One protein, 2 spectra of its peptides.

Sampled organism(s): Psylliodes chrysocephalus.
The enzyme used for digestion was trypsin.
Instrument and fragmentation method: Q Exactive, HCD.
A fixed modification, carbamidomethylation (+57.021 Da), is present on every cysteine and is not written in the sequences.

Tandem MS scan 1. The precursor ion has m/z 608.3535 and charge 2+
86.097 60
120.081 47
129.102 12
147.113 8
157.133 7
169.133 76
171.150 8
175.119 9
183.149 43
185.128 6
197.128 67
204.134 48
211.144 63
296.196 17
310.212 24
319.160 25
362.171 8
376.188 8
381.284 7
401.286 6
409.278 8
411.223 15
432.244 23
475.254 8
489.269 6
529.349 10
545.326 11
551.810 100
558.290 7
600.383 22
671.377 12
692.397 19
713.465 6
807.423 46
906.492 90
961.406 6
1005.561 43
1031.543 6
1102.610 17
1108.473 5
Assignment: LPVVDFILN[Deamidated]GK
Probability correct: 99%
Other candidates: none in contention
Interpreted peaks: 86.097 is imm. L/I | 120.081 is imm. F | 129.102 is y1-H2O | 147.113 is y1 | 169.133 is int PV-CO | 183.149 is a2 | 197.128 is int PV | 204.134 is y2 | 211.144 is b2 | 296.196 is int PVV | 310.212 is b3 | 319.160 is y3 | 362.171 is int VDF | 376.188 is int DFI | 381.284 is a4 | 409.278 is b4 | 411.223 is int PVVD | 432.244 is y4 | 475.254 is int VDFI | 489.269 is int DFIL | 545.326 is y5 | 551.810 is y10^2+ | 558.290 is int PVVDF | 671.377 is b6 | 692.397 is y6 | 807.423 is y7 | 906.492 is y8 | 1005.561 is y9 | 1102.610 is y10

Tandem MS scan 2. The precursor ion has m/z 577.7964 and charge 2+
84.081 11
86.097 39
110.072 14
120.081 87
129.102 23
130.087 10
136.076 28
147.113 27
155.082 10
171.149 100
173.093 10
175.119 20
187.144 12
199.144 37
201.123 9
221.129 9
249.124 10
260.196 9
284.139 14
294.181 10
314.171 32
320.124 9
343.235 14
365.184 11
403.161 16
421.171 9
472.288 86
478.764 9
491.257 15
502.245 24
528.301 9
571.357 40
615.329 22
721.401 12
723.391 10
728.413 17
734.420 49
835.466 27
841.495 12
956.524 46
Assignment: GDFTYVPVTR
Probability correct: 99%
Other candidates: none in contention
Interpreted peaks: 120.081 is imm. F | 136.076 is imm. Y | 175.119 is y1 | 320.124 is b3 | 403.161 is b4-H2O | 421.171 is b4 | 472.288 is y4 | 571.357 is y5 | 734.420 is y6 | 835.466 is y7

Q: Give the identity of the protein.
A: Peptidase A1 domain-containing protein (PSYICH_LOCUS2317, A0A9P0CCU8).

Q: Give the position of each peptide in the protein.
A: GDFTYVPVTR (233-242), LPVVDFILNGK (310-320).

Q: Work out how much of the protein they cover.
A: Coverage: 21 of 385 residues, 5%.